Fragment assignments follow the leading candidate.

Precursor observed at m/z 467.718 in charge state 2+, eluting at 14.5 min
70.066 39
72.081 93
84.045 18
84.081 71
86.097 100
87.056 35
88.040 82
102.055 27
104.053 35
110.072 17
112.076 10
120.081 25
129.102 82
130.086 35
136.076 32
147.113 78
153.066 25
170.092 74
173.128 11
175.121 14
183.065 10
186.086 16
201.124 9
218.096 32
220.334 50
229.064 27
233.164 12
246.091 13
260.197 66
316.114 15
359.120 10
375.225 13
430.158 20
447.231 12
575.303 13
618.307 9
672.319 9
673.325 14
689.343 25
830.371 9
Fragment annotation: 84.045 -> imm E-H2O | 84.081 -> imm K-NH3 | 86.097 -> imm L/I | 87.056 -> a1 | 88.040 -> imm D | 102.055 -> imm E | 104.053 -> imm M | 129.102 -> y1-H2O | 130.086 -> y1-NH3 | 147.113 -> y1 | 218.096 -> a2 | 229.064 -> b2-NH3 | 246.091 -> b2 | 260.197 -> y2 | 316.114 -> internal-AED | 375.225 -> y3 | 430.158 -> internal-NAED | 575.303 -> y5 | 672.319 -> y6-NH3 | 689.343 -> y6
Rank 1: NMNAEDIK
Conf.: 0.99
Theoretical neutral mass: 933.4226 Da; Matched intensity: 62%; Bond coverage: 5 of 7; Species: Plasmodium falciparum; Neutral mass: 933.421 Da; Order not shown by the fragments: N1-M2, A4-E5

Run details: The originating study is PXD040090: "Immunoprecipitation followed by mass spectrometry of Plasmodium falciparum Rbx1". This sample is of Plasmodium falciparum 3D7 origin. Sample conditions: treatment: Myc-Trap immunoprecipitation; extract: anti-Myc immunoprecipitate eluate. The peptides result from digestion with trypsin. Fragmentation was carried out by HCD, with Q Exactive HF as the instrument.